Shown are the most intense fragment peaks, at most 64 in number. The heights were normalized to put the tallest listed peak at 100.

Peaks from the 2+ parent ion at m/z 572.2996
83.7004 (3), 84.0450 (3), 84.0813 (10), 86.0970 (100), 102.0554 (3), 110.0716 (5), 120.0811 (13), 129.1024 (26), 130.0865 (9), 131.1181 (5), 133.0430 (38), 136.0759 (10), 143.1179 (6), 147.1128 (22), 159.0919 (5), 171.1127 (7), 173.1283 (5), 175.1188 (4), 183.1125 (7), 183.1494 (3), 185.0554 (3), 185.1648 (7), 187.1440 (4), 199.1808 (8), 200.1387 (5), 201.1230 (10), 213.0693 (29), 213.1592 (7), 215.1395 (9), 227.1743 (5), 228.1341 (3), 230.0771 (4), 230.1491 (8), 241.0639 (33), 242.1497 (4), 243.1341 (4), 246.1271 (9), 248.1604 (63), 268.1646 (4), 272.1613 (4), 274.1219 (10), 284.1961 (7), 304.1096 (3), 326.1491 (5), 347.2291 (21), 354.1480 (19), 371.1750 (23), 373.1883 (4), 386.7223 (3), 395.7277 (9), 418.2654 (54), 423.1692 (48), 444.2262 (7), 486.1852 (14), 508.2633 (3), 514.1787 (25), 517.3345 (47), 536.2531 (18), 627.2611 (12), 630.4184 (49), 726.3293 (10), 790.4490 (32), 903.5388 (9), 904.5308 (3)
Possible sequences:
1) C[Pyro-carbamidomethyl]PLC[Carbamidomethyl]LVAVTK: 75%
Neutral mass: 1142.585 Da
What each peak is: imm(K-NH3) (84.08), imm(L/I) (86.10), y1-H2O (129.10), y1-NH3 (130.09), imm(C(cam)) (133.04), internal VA-CO (143.12), y1 (147.11), internal VA (171.11), internal VT-CO (173.13), internal VT-H2O (183.11), internal LV-CO (185.16), internal VT (201.12), a2 (213.07), internal LV (213.16), y2-H2O (230.15), b2 (241.06), internal LC[Carbamidomethyl]-CO (246.13), y2 (248.16), internal AVT (272.16), internal LC[Carbamidomethyl] (274.12), internal LVA (284.20), a3 (326.15), y3 (347.23), b3 (354.15), internal PLC[Carbamidomethyl] (371.18), internal C[Carbamidomethyl]LV (373.19), y7-H2O^2 (386.72), y7^2 (395.73), y4 (418.27), internal C[Carbamidomethyl]LVA (444.23), a4 (486.19), b4 (514.18), y5 (517.33), b5 (627.26), y6 (630.42), b6 (726.33), y7 (790.45), y8 (903.54)

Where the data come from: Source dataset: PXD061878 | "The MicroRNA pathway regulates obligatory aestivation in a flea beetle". Taxonomy: Psylliodes chrysocephalus. The proteins were cleaved with trypsin. Peptides were fragmented with HCD and the spectra were recorded on Q Exactive.